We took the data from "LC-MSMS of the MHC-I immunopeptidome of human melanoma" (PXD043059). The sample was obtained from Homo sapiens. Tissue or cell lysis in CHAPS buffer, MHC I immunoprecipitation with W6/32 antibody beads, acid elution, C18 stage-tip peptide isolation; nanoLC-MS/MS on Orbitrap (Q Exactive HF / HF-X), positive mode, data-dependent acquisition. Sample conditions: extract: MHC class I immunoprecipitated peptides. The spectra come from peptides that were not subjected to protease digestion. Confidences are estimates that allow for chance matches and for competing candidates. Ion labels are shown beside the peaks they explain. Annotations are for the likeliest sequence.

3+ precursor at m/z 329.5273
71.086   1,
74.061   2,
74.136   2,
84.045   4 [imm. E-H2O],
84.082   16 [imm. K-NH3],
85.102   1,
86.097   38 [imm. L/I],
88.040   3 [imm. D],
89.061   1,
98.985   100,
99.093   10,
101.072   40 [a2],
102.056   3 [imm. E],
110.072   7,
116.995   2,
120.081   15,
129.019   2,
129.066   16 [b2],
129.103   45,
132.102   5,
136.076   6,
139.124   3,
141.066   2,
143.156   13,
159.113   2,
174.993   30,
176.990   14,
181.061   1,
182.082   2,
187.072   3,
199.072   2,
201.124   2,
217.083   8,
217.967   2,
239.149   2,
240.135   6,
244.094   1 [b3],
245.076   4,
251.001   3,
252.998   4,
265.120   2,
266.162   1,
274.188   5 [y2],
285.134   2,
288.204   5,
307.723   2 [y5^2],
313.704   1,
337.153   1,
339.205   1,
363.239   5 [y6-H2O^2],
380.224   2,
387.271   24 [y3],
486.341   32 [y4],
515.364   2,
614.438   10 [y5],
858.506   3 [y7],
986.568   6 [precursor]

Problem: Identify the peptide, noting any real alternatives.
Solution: GADEKVLRV, probability 99%

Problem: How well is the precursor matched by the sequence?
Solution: Against the calculated m/z of 329.5258, the error is +4.5 ppm.